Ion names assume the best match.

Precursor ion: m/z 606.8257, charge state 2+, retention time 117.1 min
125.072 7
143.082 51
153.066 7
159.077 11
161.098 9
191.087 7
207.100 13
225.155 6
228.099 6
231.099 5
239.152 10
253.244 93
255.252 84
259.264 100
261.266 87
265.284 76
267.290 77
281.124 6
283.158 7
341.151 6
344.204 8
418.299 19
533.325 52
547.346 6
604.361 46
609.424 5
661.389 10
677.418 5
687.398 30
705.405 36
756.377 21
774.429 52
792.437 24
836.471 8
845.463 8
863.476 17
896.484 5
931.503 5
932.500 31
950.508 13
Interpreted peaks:
774.43: b5-H2O
533.33: b2
604.36: b3
705.41: b4
932.50: b7-H2O
687.40: b4-H2O
792.44: b5
418.30: b1
863.48: b6
950.51: b7
845.46: b6-H2O
Possible identities:
1) [TMTpro]-IDATSASML - confident, 99%
Modified residues: a TMTpro tag on the N-terminus
Chemical formula: C45[13C]7H90N10[15N]2O18S
Error: -2.0 ppm
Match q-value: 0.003
Cleavage: one end was not made by the enzyme
Order taken from the database: M8-L9

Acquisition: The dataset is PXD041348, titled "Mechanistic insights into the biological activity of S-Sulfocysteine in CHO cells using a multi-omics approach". Sample organism: Cricetulus griseus. The sample: run type: fraction series; strain: CHO-K1 GS; material: cells; extract: tryptic peptides, high pH reversed-phase fraction; fraction: fraction 2. The proteins had been digested by trypsin. Instrument for these spectra: timsTOF Pro.